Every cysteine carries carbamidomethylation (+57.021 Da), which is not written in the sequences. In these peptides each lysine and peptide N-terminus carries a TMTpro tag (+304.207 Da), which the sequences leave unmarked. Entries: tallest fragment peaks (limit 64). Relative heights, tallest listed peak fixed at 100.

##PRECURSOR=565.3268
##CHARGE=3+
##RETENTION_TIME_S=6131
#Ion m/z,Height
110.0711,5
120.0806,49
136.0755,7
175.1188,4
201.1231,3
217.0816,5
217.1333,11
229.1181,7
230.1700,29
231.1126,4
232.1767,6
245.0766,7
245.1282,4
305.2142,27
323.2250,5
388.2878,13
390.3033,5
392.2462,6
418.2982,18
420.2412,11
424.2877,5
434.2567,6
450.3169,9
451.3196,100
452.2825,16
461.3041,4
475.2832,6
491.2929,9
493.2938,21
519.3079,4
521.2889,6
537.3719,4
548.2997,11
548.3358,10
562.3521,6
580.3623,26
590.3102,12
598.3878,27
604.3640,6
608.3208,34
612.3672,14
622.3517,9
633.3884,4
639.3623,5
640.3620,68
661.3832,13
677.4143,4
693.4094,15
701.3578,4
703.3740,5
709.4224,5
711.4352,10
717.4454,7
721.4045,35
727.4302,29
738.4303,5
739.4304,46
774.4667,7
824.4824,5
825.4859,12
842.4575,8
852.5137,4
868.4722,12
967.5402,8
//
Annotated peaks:
120.0806 F immonium
201.1231 internal LD-CO
217.0816 internal DE-CO
229.1181 internal LD
245.0766 internal DE
305.2142 whole tag
392.2462 b(1)+
451.3196 y(1)+
475.2832 b(2)-H2O+
493.2938 b(2)+
598.3878 y(2)+
612.3672 a(3)+
622.3517 b(3)-H2O+
640.3620 b(3)+
709.4224 y(3)-H2O+
711.4352 a(4)+
727.4302 y(3)+
739.4304 b(4)+
842.4575 y(4)+
852.5137 b(5)+
967.5402 b(6)+
Best candidate: STFVLDEFK [99%]
Modified residues: only the fixed ones | Formula: C67[13C]14H126N12[15N]4O22 | Mass error: +0.1 ppm | Explained intensity: 52% | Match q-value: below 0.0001 | Source protein: Elongation factor 1-gamma (Eef1g, Q9D8N0) | Position in protein: 286-294 | Organism: Mus musculus | Stretches of unproven order: none

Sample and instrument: The sample originates from Mus musculus. Sample conditions: material: chondrocytes; extract: total protein (unenriched); fraction: 09. The enzyme used for digestion was trypsin. Spectra from Orbitrap Fusion Lumos.